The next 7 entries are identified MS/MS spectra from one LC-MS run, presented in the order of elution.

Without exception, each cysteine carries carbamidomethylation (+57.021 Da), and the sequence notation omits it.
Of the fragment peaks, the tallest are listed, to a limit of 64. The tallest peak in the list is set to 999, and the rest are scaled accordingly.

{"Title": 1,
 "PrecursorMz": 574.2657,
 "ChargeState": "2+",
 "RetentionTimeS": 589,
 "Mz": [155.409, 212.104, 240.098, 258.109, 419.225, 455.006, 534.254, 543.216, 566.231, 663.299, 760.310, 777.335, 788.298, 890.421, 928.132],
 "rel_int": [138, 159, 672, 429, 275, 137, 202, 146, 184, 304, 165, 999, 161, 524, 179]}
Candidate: EQLNEDFPVG
Match confidence: firm
Explained intensity: 76%
Measured neutral mass: 1146.517 Da
Termini: one end was not made by the enzyme
Order not fixed by the main ion series: E1-Q2, F7-G10
Peak annotations: 240.098 [b2-H2O] | 258.109 [b2] | 419.225 [y4] | 534.254 [y5] | 663.299 [y6] | 760.310 [y7-NH3] | 777.335 [y7] | 890.421 [y8]

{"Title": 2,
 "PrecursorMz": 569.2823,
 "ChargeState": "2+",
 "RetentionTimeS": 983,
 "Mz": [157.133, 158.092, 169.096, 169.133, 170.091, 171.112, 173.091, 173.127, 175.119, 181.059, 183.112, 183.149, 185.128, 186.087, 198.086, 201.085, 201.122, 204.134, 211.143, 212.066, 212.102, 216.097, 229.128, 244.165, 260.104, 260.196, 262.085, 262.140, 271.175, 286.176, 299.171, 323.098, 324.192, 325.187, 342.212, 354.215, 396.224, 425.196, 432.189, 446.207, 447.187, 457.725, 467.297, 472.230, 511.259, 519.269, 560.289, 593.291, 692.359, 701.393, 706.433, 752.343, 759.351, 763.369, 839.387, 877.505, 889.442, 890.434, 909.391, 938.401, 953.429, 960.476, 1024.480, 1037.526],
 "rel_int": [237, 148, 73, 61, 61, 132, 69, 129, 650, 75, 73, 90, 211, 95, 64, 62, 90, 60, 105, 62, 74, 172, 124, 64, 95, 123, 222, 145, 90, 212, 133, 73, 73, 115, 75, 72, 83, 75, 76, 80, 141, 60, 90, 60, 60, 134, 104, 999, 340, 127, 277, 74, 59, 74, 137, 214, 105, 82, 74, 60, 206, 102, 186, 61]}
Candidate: IANM[Oxidation]VPAYDK
Match confidence: firm
Explained intensity: 38%
Measured neutral mass: 1136.550 Da
Termini: one end was not made by the enzyme
Order not fixed by the main ion series: P6-A7, D9-K10
Peak annotations: 157.133 [a2] | 185.128 [b2] | 262.140 [y2] | 271.175 [a3] | 299.171 [b3] | 425.196 [y3] | 432.189 [int(ANM[Oxidation]V)] | 446.207 [b4] | 447.187 [int(PAYD)] | 593.291 [y5] | 692.359 [y6] | 839.387 [y7] | 889.442 [y8-CH4SO] | 953.429 [y8] | 960.476 [y9-CH4SO] | 1024.480 [y9]

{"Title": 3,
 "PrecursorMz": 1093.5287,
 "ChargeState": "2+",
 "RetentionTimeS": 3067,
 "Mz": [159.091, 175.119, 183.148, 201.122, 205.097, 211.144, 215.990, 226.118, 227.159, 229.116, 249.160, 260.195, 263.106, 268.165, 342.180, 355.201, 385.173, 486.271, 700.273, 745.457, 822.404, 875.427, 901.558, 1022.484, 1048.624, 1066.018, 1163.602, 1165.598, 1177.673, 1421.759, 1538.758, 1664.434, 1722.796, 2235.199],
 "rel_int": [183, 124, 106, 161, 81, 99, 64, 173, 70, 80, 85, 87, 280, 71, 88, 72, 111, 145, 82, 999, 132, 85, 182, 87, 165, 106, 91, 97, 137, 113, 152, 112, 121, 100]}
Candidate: VTFDWDDEEFGVPGAFIIK with an M+1 precursor
Match confidence: good
Explained intensity: 56%
Measured neutral mass: 2185.043 Da (M+1 peak)
Order not fixed by the main ion series: V1-T2, F3-D6, D7-E8, G11-V12, P13-I17, I18-K19
Peak annotations: 159.091 [Imm-W] | 201.122 [b2] | 205.097 [int(FG)] | 226.118 [int(PGA)] | 260.195 [y2] | 263.106 [int(FD)] | 486.271 [int(PGAFI)] | 745.457 [y7] | 901.558 [y9] | 1048.624 [y10] | 1177.673 [y11] | 1421.759 [y13]

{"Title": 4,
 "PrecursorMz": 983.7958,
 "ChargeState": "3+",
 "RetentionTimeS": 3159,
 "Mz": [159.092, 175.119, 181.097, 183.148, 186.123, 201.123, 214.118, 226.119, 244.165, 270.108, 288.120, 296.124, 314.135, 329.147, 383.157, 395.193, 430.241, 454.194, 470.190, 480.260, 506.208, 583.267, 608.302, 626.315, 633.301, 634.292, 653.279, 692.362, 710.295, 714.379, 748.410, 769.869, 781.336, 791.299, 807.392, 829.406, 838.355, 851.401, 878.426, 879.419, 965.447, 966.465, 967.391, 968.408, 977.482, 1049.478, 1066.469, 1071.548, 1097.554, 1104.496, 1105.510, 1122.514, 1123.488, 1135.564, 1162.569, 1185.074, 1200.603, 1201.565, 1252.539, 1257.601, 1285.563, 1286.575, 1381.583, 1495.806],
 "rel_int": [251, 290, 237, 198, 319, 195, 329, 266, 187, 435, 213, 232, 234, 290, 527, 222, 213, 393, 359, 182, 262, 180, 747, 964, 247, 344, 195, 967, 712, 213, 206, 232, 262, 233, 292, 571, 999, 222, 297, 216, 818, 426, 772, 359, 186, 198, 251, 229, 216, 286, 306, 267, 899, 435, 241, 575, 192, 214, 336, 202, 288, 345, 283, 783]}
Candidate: NVDPTVPIFNLEDIEEGVEGAGFDDEK with an M+1 precursor
Match confidence: firm
Explained intensity: 38%
Measured neutral mass: 2948.366 Da (M+1 peak)
Order not fixed by the main ion series: N1-V2, P4-V6, P7-N10, L11-I14, D24-K27
Peak annotations: 186.123 [a2] | 214.118 [b2] | 296.124 [int(DPT-H2O)] | 314.135 [int(DPT)] | 329.147 [b3] | 506.208 [y4] | 608.302 [b6-H2O] | 626.315 [b6] | 653.279 [y5] | 710.295 [y6] | 714.379 [int(PIFNLE)] | 781.336 [y7] | 838.355 [y8] | 967.391 [y9] | 1066.469 [y10] | 1097.554 [b10] | 1104.496 [y20-H2O^2] | 1123.488 [y11] | 1252.539 [y12] | 1381.583 [y13]

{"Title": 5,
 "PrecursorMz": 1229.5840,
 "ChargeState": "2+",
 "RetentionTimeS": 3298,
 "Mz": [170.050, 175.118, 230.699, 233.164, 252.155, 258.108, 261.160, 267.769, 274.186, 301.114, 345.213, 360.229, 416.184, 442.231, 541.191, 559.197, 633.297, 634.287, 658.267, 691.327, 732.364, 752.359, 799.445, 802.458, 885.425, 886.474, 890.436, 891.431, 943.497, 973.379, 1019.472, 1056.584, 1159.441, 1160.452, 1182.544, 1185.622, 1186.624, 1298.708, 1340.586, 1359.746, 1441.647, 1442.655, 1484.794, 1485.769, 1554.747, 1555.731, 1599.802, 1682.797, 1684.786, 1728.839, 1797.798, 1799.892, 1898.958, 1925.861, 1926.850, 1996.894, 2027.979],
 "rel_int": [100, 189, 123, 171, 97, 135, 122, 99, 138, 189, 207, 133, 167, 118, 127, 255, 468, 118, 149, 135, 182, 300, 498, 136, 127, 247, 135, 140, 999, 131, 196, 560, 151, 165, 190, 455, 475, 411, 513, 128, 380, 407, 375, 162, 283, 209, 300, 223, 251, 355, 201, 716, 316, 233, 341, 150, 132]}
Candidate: DGQEEVAEDWLELGSPWEIVR with an M+1 precursor
Match confidence: firm
Explained intensity: 51%
Measured neutral mass: 2457.153 Da (M+1 peak)
Order not fixed by the main ion series: D1-Q3, P16-I19
Peak annotations: 175.118 [y1] | 258.108 [int(QE)] | 274.186 [y2] | 301.114 [b3] | 541.191 [b5-H2O] | 559.197 [b5] | 658.267 [b6] | 799.445 [y6] | 886.474 [y7] | 943.497 [y8] | 973.379 [b9] | 1056.584 [y9] | 1159.441 [b10] | 1160.452 [b10 isotope] | 1185.622 [y10] | 1186.624 [y10 isotope] | 1298.708 [y11] | 1484.794 [y12] | 1599.802 [y13] | 1728.839 [y14] | 1799.892 [y15] | 1898.958 [y16]

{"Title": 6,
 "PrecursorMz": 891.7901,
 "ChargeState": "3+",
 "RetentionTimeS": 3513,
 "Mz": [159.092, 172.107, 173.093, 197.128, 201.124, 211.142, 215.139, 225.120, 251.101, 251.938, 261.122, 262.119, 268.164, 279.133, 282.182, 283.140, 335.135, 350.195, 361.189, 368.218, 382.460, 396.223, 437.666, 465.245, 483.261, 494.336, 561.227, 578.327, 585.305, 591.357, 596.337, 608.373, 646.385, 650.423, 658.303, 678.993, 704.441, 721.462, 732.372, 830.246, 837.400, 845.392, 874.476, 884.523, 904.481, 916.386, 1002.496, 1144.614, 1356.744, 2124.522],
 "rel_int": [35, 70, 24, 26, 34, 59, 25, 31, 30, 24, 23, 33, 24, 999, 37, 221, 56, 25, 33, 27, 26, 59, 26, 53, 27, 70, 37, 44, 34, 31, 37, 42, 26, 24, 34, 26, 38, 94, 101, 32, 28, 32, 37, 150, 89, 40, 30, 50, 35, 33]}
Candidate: APLLVNIYPYFSYSGNPGQISLPY
Match confidence: good
Explained intensity: 62%
Measured neutral mass: 2672.348 Da
Termini: one end was not made by the enzyme
Order not fixed by the main ion series: A1-L3, L4-V5, P9-N16, P17-L22, P23-Y24
Peak annotations: 201.124 [int(IS)] | 211.142 [int(PL)] | 251.101 [int(SY)] | 261.122 [y2-H2O] | 279.133 [y2] | 282.182 [b3] | 283.140 [int(PGQ)] | 396.223 [int(PGQI)] | 494.336 [b5] | 591.357 [b6-NH3] | 596.337 [int(PGQISL)] | 608.373 [b6] | 650.423 [int(PLLVNI)] | 704.441 [b7-NH3] | 721.462 [b7] | 874.476 [y8] | 884.523 [b8]

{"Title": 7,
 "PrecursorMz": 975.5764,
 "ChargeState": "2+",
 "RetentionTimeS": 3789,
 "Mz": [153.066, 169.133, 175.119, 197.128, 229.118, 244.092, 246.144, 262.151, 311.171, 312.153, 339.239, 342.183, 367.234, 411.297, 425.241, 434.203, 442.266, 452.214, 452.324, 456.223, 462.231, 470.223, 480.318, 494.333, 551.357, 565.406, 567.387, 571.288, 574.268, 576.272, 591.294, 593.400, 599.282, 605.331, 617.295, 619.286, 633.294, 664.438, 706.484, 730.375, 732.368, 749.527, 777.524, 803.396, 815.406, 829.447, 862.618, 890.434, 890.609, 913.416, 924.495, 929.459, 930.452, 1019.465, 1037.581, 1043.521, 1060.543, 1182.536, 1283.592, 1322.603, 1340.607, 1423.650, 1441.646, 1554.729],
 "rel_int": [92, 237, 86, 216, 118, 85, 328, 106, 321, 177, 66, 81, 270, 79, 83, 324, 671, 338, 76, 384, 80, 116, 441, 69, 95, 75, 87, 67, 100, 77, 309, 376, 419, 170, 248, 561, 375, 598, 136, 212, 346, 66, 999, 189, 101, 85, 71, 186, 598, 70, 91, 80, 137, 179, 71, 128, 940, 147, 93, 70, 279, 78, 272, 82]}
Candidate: IPLGVILAIPPFNYPVNL
Match confidence: good
Explained intensity: 49%
Measured neutral mass: 1949.138 Da
Termini: one end was not made by the enzyme
Order not fixed by the main ion series: I1-V5, P10-N13, P15-V16, N17-L18
Peak annotations: 229.118 [y2-NH3] | 246.144 [y2] | 311.171 [int(PVN)] | 342.183 [int(PPF)] | 367.234 [int(PLGV)] | 411.297 [int(ILAI)] | 425.241 [y4-NH3] | 442.266 [y4] | 452.324 [a5] | 456.223 [int(PPFN)] | 480.318 [b5] | 565.406 [a6] | 593.400 [b6] | 605.331 [y5] | 619.286 [int(PPFNY)] | 706.484 [b7] | 749.527 [a8] | 777.524 [b8] | 890.609 [b9] | 1043.521 [y9-NH3] | 1060.543 [y9]

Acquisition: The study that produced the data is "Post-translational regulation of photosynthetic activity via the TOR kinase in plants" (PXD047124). The material is from Nicotiana benthamiana. The sample: material: leaf; treatment: biotin labelling; time: 30 min; extract: streptavidin enrichment of biotinylated proteins. The proteins had been digested by trypsin. Mass spectrometer: Q Exactive. Fragmentation method: HCD.